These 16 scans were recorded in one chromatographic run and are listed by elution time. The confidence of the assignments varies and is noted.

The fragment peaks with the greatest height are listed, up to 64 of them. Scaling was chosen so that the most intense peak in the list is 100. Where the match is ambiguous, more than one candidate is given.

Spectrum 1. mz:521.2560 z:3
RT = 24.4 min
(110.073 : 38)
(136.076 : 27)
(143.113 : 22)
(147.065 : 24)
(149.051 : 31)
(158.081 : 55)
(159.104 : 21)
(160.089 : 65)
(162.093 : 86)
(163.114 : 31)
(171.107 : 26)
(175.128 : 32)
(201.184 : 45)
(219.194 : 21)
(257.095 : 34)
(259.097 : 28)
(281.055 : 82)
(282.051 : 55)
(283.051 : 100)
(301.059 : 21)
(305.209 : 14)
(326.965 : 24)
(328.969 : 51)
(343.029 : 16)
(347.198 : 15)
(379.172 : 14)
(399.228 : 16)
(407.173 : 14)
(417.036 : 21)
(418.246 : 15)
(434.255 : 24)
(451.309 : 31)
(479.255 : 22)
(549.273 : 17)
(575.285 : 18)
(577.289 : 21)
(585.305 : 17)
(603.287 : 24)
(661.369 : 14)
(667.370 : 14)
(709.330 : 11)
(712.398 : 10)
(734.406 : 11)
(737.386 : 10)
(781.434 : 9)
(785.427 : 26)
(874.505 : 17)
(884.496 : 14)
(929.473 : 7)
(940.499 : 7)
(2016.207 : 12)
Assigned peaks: nothing assigned
Peptide: unknown

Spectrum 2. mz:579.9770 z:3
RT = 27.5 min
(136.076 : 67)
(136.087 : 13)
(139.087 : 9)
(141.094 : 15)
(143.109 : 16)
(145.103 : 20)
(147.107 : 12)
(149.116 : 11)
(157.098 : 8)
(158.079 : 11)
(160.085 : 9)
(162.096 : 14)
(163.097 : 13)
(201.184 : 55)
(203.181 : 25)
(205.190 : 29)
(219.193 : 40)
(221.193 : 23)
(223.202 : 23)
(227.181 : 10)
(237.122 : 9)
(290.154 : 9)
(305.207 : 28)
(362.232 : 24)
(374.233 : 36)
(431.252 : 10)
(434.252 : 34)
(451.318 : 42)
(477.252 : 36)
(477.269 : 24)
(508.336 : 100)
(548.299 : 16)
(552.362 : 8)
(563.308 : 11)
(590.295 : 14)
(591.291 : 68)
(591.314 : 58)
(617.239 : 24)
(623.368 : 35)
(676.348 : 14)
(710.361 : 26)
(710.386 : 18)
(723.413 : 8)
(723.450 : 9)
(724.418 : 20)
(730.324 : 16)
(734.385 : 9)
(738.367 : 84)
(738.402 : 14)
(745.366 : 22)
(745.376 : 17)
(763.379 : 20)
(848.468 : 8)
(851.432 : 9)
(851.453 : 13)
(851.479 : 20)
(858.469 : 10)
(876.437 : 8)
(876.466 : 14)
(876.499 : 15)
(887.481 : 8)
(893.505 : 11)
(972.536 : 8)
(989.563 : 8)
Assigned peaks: nothing assigned
Peptide: no confident match

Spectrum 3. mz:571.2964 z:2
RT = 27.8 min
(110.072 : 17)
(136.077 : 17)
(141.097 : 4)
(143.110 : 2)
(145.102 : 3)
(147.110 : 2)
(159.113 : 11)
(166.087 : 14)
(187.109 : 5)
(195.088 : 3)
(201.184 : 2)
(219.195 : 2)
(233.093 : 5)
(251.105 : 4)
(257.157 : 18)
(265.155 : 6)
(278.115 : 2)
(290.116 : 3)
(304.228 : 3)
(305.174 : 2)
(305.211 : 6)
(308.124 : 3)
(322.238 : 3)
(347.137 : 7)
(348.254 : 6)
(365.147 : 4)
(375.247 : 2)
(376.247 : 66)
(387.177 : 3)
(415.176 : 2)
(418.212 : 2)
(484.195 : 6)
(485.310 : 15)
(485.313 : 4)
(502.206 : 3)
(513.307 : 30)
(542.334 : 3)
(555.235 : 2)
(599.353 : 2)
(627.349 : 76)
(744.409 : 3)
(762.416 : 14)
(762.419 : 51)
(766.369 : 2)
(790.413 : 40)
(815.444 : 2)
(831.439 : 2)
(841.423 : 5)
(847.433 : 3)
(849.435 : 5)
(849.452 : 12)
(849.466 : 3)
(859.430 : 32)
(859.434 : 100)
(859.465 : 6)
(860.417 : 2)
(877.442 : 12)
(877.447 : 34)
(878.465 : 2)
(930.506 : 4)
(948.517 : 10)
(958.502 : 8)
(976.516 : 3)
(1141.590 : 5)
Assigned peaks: nothing assigned
Peptide: no reliable match

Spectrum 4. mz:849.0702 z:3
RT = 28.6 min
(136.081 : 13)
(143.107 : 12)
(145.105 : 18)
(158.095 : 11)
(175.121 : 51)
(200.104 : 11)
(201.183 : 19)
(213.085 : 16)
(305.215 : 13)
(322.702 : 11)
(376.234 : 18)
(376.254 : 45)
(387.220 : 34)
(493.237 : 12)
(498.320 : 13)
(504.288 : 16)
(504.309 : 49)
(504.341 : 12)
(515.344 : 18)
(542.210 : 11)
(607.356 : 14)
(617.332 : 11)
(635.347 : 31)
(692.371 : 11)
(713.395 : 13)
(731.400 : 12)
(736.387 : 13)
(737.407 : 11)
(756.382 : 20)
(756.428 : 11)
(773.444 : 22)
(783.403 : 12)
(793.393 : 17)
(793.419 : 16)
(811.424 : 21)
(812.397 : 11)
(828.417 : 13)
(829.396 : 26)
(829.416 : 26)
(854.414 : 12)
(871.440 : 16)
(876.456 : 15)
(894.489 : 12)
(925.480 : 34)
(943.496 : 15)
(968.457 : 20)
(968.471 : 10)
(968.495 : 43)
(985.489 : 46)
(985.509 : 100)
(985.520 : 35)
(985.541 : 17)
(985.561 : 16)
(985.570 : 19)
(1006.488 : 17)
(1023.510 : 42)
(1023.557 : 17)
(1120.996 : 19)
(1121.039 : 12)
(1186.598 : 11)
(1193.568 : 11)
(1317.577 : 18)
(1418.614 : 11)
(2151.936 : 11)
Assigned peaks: nothing assigned
Peptide: not identified

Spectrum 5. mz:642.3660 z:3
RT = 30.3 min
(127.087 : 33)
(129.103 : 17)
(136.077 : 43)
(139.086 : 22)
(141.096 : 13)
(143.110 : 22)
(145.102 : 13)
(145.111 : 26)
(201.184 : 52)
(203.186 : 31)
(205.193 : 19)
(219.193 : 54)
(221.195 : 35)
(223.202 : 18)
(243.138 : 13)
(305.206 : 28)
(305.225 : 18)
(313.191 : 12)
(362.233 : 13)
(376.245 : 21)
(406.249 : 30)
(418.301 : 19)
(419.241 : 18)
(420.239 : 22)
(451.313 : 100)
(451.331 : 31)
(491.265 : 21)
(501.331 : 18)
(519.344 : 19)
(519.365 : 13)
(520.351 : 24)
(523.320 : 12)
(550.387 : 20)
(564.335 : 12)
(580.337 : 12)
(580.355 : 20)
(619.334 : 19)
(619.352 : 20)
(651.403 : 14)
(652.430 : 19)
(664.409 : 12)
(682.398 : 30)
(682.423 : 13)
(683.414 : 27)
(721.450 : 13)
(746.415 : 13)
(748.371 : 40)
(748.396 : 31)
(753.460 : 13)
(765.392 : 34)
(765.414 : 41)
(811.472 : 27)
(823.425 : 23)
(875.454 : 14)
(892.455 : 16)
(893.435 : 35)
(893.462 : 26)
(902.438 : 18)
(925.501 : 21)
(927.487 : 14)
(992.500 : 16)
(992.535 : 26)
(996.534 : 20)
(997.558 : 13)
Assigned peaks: b1 = 418.301, y1 = 451.313, y4 = 721.450, b5-H2O = 746.415, b6-H2O = 875.454, b6 = 893.462, b7 = 992.535
Peptide: [iTRAQ8plex]-IDSGSEVIVGVNK[iTRAQ8plex]
Estimated confidence: unlikely, 35%
Lower-ranked matches: [iTRAQ8plex]-EQGFEK[iTRAQ8plex]M[Oxidation]K[iTRAQ8plex] - unlikely, 10%

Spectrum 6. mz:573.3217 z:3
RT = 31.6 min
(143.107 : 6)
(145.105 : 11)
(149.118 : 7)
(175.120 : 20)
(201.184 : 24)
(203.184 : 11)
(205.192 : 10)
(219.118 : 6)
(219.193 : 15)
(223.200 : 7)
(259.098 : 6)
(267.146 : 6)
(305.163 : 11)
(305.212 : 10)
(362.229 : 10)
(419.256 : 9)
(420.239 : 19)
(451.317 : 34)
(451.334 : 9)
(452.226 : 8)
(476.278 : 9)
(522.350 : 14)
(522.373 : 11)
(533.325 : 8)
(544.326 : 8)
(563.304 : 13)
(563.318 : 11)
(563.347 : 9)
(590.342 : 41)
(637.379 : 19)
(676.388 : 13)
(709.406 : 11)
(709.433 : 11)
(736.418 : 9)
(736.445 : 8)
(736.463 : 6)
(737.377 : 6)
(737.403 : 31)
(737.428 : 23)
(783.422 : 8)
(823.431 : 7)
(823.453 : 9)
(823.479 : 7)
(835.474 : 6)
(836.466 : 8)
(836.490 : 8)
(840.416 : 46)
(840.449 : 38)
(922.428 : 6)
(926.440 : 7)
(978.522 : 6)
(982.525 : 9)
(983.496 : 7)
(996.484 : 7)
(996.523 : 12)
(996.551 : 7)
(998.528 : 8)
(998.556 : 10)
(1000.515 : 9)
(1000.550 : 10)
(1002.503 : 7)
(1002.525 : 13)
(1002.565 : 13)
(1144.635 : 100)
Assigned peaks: nothing assigned
Peptide: no confident match

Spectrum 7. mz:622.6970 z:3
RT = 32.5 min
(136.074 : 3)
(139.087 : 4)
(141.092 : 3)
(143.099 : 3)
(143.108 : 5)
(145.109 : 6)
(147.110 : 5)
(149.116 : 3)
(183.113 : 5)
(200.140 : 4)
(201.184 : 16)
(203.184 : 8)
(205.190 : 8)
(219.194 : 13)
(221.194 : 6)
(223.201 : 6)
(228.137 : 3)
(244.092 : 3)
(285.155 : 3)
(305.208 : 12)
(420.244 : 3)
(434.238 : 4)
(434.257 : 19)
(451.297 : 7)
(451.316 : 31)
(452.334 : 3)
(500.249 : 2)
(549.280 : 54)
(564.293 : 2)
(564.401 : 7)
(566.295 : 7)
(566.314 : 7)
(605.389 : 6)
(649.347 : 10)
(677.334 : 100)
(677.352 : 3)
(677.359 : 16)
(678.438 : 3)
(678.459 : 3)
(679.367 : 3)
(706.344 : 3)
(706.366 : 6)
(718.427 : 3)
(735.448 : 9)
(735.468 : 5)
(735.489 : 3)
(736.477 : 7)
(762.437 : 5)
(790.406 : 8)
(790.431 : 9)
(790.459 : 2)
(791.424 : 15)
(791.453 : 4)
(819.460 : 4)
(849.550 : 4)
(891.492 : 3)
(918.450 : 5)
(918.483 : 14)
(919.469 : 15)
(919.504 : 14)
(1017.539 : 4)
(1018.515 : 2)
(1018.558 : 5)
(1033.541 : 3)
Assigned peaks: internal-DQ = 244.092, internal-IGN = 285.155, b1 = 434.257, y1 = 451.316, b2 = 549.280, y2 = 564.401, a3 = 649.347, b3 = 677.334, y3 = 678.438, y4-NH3 = 718.427, y4 = 735.468, y4 M+1 = 736.477, b4 = 790.431, b5 = 918.483, b6 = 1017.539
Peptide: [iTRAQ8plex]-EDQIQVIGNLK[iTRAQ8plex] picked at isotope +1
Estimated confidence: probable, 90%
Lower-ranked matches: none close

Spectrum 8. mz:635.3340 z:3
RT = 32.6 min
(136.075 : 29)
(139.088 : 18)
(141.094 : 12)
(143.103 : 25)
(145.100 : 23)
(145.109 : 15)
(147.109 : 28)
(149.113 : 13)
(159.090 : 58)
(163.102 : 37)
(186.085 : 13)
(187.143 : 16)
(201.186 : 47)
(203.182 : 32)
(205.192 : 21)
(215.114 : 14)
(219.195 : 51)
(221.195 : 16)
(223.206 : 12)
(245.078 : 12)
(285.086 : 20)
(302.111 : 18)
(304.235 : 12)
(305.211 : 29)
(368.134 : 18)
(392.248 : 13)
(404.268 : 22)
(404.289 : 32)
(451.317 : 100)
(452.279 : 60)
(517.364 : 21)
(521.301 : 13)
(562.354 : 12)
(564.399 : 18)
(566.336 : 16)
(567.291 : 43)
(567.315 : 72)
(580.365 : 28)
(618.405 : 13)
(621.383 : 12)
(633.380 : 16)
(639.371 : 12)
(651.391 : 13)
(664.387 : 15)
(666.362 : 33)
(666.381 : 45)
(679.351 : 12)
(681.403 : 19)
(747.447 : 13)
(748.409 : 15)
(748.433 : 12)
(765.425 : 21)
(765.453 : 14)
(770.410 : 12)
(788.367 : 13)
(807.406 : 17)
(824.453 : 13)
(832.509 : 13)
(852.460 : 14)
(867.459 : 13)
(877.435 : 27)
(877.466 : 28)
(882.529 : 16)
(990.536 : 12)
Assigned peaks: nothing assigned
Peptide: unassigned

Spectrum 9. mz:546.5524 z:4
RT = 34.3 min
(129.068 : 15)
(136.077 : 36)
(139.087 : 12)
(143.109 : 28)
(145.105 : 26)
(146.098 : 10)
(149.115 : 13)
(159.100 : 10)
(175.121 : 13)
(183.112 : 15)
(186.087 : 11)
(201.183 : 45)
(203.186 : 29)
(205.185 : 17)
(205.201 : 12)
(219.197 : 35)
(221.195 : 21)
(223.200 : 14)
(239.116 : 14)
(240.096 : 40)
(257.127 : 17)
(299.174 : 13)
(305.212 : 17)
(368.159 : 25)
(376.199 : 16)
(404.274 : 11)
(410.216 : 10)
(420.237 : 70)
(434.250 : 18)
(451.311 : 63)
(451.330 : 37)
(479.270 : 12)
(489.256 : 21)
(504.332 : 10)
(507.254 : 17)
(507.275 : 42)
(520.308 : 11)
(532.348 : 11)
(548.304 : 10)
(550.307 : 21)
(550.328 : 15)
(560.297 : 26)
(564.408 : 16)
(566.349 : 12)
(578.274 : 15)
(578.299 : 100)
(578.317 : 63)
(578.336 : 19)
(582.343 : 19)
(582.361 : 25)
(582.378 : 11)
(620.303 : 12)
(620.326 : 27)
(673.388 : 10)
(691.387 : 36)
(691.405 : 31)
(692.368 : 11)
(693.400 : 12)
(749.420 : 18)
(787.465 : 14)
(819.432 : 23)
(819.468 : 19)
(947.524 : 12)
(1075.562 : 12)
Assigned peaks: nothing assigned
Peptide: no peptide assigned

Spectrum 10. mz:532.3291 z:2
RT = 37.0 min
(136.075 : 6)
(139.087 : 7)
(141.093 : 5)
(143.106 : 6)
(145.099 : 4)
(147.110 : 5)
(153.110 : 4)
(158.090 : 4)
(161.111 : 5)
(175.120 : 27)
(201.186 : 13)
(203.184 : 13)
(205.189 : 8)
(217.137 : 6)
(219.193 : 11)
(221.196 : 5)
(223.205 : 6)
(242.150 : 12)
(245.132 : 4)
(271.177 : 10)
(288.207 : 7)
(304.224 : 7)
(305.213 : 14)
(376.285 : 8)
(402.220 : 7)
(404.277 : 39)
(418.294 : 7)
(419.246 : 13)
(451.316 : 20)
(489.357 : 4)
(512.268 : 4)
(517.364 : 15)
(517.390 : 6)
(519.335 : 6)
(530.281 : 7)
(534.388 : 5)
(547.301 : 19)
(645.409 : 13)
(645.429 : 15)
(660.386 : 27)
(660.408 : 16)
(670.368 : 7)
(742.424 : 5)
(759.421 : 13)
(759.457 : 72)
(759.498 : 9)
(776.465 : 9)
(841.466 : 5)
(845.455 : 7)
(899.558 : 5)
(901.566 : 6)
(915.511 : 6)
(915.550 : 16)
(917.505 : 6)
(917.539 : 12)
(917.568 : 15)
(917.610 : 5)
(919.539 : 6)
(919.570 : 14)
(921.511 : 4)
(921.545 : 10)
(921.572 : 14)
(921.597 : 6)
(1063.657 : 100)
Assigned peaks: y1-NH3 = 158.090, y1 = 175.120, y2-NH3 = 271.177, y2 = 288.207, intact tag = 305.213, y3-NH3 = 402.220, b1 = 418.294, y3 = 419.246, b4 = 645.429, b5 = 776.465
Peptide: [iTRAQ8plex]-LGGIMLR
Estimated confidence: unlikely, 25%
Lower-ranked matches: [iTRAQ8plex]-LGGLMLR - unlikely, 25%

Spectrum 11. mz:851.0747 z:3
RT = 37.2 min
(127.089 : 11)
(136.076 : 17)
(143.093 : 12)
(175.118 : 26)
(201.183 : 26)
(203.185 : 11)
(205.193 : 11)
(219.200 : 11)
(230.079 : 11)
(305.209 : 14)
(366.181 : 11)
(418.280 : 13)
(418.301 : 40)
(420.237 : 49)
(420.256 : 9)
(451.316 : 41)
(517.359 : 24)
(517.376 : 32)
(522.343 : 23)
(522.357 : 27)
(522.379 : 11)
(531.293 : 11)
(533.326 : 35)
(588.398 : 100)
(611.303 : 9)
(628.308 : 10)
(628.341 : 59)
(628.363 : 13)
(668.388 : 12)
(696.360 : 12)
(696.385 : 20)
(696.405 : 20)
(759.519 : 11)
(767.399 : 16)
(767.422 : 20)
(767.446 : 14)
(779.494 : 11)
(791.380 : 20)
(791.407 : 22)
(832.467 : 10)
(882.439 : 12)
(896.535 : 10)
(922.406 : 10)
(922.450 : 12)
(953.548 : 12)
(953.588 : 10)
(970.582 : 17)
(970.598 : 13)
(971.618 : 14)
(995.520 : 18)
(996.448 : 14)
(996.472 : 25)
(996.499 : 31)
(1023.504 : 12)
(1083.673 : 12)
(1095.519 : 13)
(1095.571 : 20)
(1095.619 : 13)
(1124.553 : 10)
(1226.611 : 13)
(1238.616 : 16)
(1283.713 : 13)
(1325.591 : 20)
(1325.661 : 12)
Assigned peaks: nothing assigned
Peptide: unassigned

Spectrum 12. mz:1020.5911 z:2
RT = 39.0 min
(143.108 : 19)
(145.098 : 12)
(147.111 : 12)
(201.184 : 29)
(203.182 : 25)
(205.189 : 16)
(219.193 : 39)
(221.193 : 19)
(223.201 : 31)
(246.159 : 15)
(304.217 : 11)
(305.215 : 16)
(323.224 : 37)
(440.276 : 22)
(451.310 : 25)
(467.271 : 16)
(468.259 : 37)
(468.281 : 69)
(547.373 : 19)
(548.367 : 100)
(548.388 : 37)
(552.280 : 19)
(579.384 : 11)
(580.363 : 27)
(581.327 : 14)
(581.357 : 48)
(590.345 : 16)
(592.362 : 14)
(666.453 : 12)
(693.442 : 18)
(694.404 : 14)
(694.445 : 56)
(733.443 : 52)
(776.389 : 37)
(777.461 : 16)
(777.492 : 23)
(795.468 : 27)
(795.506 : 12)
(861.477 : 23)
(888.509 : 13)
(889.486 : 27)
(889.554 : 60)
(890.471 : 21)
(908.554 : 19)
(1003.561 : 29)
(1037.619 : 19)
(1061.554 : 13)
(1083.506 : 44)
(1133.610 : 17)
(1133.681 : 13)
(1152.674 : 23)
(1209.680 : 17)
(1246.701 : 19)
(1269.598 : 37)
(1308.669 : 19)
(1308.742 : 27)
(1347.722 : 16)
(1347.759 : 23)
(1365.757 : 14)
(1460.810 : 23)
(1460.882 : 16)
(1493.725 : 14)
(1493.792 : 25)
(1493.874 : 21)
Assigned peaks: intact tag = 305.215, a1 = 440.276, y1 = 451.310, b1 = 468.281, y2 = 548.367, b2 = 581.357, a3 = 666.453, b3 = 694.445, y4 = 733.443, b4-H2O = 777.492, b4 = 795.506, y6 = 889.554, b6 = 1037.619, b10-NH3 = 1347.759
Peptide: [iTRAQ8plex]-YILTIENGVGQPK[iTRAQ8plex]
Estimated confidence: probable, 85%
Lower-ranked matches: none close

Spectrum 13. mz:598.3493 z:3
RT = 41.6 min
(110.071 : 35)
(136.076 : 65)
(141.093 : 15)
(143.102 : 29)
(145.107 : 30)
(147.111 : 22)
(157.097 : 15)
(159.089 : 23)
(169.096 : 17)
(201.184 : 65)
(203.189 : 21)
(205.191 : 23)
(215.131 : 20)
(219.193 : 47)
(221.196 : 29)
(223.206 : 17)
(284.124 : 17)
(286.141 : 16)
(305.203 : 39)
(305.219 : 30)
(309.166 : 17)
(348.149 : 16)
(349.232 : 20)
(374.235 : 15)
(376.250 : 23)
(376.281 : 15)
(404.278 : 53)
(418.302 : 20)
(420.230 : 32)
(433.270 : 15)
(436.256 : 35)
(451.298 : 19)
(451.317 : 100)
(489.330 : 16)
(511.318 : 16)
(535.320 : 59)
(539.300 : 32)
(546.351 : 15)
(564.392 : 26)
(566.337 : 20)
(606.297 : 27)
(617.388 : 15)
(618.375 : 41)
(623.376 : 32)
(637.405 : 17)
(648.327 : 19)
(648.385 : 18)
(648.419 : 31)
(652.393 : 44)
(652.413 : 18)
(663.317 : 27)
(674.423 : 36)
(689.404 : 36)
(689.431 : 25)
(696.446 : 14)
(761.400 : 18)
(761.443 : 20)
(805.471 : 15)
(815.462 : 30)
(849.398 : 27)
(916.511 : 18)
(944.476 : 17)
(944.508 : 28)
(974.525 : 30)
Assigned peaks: nothing assigned
Peptide: none found

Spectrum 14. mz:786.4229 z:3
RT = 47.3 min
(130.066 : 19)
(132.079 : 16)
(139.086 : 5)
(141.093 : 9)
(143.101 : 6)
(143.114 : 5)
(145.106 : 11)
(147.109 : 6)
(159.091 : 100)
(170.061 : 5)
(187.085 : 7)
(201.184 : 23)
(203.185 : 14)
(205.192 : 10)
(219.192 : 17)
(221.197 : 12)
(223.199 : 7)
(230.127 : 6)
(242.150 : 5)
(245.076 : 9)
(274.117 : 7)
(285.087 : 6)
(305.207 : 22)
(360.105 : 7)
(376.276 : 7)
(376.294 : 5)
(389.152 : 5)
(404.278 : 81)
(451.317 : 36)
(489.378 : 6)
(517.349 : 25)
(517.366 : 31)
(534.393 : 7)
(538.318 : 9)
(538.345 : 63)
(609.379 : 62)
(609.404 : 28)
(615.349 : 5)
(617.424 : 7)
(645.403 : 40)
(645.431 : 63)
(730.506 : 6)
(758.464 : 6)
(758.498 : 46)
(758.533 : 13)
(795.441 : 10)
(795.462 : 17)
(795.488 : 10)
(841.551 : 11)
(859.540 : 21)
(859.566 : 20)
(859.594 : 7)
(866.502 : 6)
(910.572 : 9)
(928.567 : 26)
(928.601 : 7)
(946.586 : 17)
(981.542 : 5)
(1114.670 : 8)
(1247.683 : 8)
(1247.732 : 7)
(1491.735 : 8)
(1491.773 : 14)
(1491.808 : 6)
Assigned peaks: nothing assigned
Peptide: none found

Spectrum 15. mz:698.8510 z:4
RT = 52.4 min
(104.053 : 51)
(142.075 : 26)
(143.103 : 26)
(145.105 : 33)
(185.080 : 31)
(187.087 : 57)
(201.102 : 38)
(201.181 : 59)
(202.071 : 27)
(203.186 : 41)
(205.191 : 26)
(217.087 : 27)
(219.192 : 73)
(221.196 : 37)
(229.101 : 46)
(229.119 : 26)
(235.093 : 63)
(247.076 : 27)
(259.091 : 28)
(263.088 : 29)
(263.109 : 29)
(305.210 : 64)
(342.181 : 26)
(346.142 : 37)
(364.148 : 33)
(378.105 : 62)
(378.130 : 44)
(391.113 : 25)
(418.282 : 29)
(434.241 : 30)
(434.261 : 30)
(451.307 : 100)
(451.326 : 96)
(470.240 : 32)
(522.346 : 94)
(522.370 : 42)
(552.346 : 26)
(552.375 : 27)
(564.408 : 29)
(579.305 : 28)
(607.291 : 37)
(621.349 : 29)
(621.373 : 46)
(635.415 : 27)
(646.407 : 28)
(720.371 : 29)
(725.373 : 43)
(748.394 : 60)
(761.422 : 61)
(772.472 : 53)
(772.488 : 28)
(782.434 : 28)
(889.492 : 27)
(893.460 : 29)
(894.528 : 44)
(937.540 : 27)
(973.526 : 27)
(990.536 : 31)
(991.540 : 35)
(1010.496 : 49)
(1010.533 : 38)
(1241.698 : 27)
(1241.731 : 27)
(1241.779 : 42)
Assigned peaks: nothing assigned
Peptide: unknown

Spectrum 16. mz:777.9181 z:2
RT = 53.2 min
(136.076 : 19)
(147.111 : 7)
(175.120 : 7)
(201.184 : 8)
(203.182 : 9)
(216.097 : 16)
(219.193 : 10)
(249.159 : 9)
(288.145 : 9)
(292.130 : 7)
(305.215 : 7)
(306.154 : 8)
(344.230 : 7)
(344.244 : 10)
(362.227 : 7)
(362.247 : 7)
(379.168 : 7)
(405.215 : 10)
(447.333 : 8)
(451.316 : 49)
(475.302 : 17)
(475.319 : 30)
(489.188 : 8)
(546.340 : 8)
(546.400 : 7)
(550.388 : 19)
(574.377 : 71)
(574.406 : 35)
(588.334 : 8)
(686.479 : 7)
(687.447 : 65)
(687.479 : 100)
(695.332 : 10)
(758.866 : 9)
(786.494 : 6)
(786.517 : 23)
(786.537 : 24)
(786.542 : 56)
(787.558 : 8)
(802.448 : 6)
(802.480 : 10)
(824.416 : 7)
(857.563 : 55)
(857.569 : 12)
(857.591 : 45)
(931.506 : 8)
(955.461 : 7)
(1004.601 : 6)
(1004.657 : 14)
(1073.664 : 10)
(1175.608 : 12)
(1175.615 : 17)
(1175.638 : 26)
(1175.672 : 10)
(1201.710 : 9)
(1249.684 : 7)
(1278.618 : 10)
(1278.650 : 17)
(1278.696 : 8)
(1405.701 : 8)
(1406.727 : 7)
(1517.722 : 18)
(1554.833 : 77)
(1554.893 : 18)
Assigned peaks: nothing assigned
Peptide: none found

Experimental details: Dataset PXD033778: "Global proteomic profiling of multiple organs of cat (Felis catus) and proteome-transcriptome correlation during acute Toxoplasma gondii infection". The sample derives from Felis catus. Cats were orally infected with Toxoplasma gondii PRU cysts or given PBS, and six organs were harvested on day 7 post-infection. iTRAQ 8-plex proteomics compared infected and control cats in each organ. Recorded for this sample: time: 7 days post-infection. Digestion was done with trypsin. The peptides were measured on TripleTOF 5600.